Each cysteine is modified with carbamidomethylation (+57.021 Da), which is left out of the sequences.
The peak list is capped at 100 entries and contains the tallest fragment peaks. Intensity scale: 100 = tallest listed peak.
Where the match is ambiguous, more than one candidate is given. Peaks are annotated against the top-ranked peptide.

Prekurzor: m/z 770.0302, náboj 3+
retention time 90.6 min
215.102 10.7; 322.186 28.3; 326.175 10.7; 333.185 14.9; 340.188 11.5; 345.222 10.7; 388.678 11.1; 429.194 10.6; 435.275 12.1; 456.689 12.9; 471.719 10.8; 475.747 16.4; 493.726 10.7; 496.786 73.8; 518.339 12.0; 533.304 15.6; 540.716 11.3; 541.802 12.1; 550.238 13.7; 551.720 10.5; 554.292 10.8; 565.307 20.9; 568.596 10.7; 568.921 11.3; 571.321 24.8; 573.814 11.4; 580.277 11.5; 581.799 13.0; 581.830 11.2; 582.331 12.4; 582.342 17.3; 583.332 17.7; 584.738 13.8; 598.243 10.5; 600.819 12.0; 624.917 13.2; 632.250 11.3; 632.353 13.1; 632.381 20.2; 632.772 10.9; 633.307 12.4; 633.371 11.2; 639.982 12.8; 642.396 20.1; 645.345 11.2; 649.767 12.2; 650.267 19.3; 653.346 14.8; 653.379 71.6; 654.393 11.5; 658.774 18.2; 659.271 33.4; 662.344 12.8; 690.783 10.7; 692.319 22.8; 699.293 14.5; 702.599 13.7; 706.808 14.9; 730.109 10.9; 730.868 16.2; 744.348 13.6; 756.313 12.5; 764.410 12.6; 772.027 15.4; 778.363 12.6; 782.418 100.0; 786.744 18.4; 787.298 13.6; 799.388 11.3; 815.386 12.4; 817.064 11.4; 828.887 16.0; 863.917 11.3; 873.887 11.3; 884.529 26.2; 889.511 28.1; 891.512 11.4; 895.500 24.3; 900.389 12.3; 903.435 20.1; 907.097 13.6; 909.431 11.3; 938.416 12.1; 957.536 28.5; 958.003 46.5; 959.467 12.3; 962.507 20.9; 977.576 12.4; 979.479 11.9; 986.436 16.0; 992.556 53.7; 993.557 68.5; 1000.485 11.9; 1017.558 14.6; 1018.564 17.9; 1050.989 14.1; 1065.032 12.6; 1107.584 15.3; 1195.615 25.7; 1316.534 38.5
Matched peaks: b2+ 215.10; y2+ 322.19; int PIE 340.19; b7++ 429.19; y3+ 435.28; y8++ 496.79; y9++ 554.29; y4-NH3+ 565.31; b5+ 580.28; y4+ 582.34; b11-H2O++ 649.77; b11-NH3++ 650.27; y5+ 653.38; b11++ 658.77; y11++ 662.34; y6-H2O+ 764.41; y6+ 782.42; y7+ 895.50; y8+ 992.56; y9+ 1107.58; b11+ 1316.53
Best match: DVLDHYNQESDPIEAFLFR, 0.99
Formula: C104H150N26O34; Monoisotopic mass: 2307.0808 Da; Precursor mass error: -5.2 ppm; Share of listed intensity explained: 32%; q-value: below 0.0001; Neutral mass: 2307.069 Da

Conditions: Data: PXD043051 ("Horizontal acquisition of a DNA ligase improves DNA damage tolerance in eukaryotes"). The sample was prepared from Adineta vaga. Conditions of this sample: material: whole animal soluble protein extract. The proteins had been digested by trypsin. The measurements were made on timsTOF Pro.